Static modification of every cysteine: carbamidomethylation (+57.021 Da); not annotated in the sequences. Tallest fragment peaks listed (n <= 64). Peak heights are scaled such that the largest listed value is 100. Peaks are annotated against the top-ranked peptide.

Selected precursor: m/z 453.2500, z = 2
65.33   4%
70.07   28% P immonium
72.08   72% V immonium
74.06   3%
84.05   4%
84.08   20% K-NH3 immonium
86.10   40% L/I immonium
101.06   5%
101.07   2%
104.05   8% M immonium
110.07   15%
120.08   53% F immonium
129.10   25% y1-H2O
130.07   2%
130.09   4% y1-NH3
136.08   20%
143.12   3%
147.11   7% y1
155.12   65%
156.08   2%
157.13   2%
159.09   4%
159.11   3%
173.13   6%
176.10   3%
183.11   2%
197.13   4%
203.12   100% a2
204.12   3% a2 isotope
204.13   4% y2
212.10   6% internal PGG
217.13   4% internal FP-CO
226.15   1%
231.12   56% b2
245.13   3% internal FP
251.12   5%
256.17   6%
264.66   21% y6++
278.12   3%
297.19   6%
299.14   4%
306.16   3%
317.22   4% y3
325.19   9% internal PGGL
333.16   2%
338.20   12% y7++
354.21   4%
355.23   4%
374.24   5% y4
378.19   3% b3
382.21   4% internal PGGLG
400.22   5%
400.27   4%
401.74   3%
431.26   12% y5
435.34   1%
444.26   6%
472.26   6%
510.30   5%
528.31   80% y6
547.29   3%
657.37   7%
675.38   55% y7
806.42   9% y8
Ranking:
#1 VMFPGGLGK (very high)
PTMs: none
Elemental formula: C42H68N10O10S
Precursor mass error: +1.5 ppm
Protein: Constitutive coactivator of PPAR-gamma-like protein 2 (FAM120C, Q9NX05)
Taxon: Homo sapiens
Measured neutral mass: 904.485 Da
Order not shown by the fragments: none

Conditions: The sample under study is from Homo sapiens. The sample: material: glioblastoma cell line cells. Fragmentation method: HCD.